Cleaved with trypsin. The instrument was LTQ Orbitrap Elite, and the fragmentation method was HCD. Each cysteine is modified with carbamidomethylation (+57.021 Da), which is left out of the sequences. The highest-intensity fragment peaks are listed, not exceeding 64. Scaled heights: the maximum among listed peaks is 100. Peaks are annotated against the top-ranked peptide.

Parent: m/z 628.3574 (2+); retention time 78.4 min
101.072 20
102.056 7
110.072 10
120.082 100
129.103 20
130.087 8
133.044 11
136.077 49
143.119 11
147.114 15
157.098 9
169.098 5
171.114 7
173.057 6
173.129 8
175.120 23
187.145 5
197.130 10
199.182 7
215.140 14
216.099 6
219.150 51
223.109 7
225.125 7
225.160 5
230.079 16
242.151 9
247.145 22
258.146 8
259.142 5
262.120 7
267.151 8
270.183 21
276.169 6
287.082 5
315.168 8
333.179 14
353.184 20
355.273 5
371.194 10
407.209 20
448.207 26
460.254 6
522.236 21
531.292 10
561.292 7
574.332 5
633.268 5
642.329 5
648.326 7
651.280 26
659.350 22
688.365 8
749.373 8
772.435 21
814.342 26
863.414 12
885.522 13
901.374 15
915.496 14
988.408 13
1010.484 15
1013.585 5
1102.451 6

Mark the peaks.
  175.120 y1 +R
  460.254 y4 +GVE
  531.292 y5 +A
  659.350 y6 +Q
  772.435 y7 +I
  885.522 y8 +L
  1013.585 y9 +Q
  371.194 b3 +ELQ
  642.329 y6-17
  225.125 b2-18
  353.184 b3-18
  102.056 a1
  215.140 a2
  101.072 imm. Q

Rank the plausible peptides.
ELQLIQAGVER
Conf.: firm, 99%

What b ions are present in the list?
b3.

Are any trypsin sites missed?
Count: 0.

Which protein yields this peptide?
Hexose transporter (HGT6, Q5AD47), residues 277 to 287; the same sequence is also encoded elsewhere (other genes: 2).